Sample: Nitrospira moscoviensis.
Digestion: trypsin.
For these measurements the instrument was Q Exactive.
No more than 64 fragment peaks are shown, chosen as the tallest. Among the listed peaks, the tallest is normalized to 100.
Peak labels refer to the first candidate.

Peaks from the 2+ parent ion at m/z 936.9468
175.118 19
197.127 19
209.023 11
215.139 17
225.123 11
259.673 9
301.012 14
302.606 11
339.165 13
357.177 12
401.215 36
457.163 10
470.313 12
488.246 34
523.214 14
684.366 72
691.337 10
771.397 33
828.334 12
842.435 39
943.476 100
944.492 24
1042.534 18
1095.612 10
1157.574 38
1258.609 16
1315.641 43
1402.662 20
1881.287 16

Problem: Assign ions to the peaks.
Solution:
y1: 175.118
y3: 401.215
y4: 488.246
y6: 684.366
y7: 771.397
y8: 842.435
y9: 943.476
y10: 1042.534
y11: 1157.574
y12: 1258.609
y13: 1315.641
y14: 1402.662
b3: 357.177
b2-H2O: 225.123
b3-H2O: 339.165
a2: 215.139
int(PV): 197.127

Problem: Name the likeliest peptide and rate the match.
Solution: ELNNSGTDVTASPVSPER
Probability: 0.99

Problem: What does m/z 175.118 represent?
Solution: You are looking at y1 at m/z 175.118, which corresponds to the last residue (R), charge 1+.